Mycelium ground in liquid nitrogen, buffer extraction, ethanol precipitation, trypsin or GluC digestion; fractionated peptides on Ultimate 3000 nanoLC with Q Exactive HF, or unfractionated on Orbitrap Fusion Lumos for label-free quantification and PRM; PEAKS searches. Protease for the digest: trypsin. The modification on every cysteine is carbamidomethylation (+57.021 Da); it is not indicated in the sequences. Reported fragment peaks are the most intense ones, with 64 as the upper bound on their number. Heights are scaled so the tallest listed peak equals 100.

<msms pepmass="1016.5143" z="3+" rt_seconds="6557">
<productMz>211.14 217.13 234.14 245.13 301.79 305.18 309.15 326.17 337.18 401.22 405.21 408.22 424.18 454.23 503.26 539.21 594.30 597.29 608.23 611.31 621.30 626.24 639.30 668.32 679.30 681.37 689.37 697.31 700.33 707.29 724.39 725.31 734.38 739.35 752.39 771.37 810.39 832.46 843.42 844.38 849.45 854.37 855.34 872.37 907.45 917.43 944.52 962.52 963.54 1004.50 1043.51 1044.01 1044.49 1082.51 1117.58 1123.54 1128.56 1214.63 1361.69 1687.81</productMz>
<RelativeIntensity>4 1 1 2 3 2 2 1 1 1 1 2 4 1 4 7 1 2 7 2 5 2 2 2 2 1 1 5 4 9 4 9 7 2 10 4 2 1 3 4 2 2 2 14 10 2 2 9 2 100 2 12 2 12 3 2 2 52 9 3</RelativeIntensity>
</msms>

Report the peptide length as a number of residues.
Residue count: 29.

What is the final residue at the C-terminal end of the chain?
K (lysine).

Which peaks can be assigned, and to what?
1004.50 is y10 | 1214.63 is y12 | 752.39 is b7 | 907.45 is y9 | 962.52 is b9 | 1361.69 is y13 | 539.21 is internal PPNDD | 734.38 is b7-H2O | 621.30 is b6-H2O | 424.18 is internal PPND | 1117.58 is y11 | 597.29 is y5 | 305.18 is y3 | 245.13 is internal FP | 944.52 is b9-H2O | 849.45 is b8 | 810.39 is y8 | 1043.51 is y20++ | 408.22 is internal PPAAA | 611.31 is a6 | 309.15 is internal PPN | 639.30 is b6 | 739.35 is y7 | 668.32 is y6 | 234.14 is y2 | 681.37 is y13++ | 454.23 is y9++ | 405.21 is b4 | 337.18 is internal PPAA | 217.13 is internal FP-CO

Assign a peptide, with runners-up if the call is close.
* ALYGSFLPIPPNDDSVFPLPPAAAYEASK (0.99)

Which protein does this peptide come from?
Urease (SMACR_02858, A0A8S8ZTU4), residues 110 to 138.

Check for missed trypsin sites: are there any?
No, none.

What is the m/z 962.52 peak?
The ion at m/z 962.52 is b9, corresponding to the first 9 residues (ALYGSFLPI), charge 1+.